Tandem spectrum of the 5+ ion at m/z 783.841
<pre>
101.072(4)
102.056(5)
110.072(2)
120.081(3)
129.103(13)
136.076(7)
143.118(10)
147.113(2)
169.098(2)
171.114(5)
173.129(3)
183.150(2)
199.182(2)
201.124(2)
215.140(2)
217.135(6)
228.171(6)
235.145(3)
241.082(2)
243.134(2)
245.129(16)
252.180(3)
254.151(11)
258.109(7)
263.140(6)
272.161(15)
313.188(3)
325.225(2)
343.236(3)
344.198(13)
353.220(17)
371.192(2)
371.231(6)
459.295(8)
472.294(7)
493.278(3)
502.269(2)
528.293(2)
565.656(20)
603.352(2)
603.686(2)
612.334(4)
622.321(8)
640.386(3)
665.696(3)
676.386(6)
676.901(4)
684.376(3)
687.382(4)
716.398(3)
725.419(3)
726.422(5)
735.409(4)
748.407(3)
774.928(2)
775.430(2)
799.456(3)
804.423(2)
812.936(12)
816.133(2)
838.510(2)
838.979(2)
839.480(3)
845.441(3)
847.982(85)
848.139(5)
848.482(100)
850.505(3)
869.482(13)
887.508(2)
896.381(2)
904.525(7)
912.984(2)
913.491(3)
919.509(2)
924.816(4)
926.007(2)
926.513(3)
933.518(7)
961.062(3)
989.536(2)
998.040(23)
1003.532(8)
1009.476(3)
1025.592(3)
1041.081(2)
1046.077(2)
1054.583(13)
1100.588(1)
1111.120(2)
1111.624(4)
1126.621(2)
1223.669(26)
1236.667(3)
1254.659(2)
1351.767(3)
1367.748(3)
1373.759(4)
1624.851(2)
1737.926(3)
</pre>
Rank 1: GITVPEKLKEFMPPGLQELIPFVKPAPIEQEPSKK, 90%
PTMs: none
Monoisotopic mass: 3914.1631 Da
Bonds covered: 20 of 34
Protein match: Serine--tRNA ligase, cytoplasmic (SARS1, P49591)
Taxon: Homo sapiens
Precursor neutral mass: 3914.169 Da
Order not shown by the fragments: G1-I2, P5-K7, K9-M12, P13-L16, F22-V23, P27-I28, Q30-E31, P32-K34
Peak identities: 147.113 y1, 459.295 y4, 716.398 y6, 845.441 y7, 528.293 y9^2+, 1126.621 y10, 1223.669 y11, 612.334 y11^2+, 1351.767 y12, 676.386 y12^2+, 799.456 y14^2+, 847.982 y15^2+, 565.656 y15^3+, 904.525 y16^2+, 603.352 y16^3+, 961.062 y17^2+, 1025.592 y18^2+, 171.114 b2, 272.161 b3, 371.231 b4, 725.419 b7, 838.510 b8, 1373.759 b12, 687.382 b12^2+, 869.482 b16^2+, 933.518 b17^2+, 998.040 b18^2+, 665.696 b18^3+, 1054.583 b19^2+, 1111.120 b20^2+, 129.103 y1-18, 838.979 y15-18^2+, 254.151 b3-18, 353.220 b4-18, 775.430 b14-18^2+, 1046.077 b19-17^2+, 143.118 a2, 343.236 a4, 169.098 int(PA), 173.129 int(TV-28), 201.124 int(TV), 215.140 int(IT), 217.135 int(PF-28), 228.171 int(VK), 243.134 int(EL), 245.129 int(PF), 258.109 int(QE), 313.188 int(PSK), 325.225 int(VKP), 344.198 int(PFV), 371.192 int(LQE), 472.294 int(PFVK), 493.278 int(PPGLQ), 622.321 int(PPGLQE), 640.386 int(PFVKPA), 101.072 immonium Q, 102.056 immonium E, 120.081 immonium F, 603.686 y16^3+ iso1, 839.480 y15-18^2+ iso1, 848.482 y15^2+ iso1, 1111.624 b20^2+ iso1

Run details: Material from Homo sapiens was analysed. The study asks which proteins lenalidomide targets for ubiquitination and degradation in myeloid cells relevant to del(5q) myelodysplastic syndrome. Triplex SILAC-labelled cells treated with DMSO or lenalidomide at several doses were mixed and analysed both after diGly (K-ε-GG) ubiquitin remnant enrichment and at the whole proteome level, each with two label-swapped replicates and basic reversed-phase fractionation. The peptides result from digestion with trypsin. Fragmentation by HCD.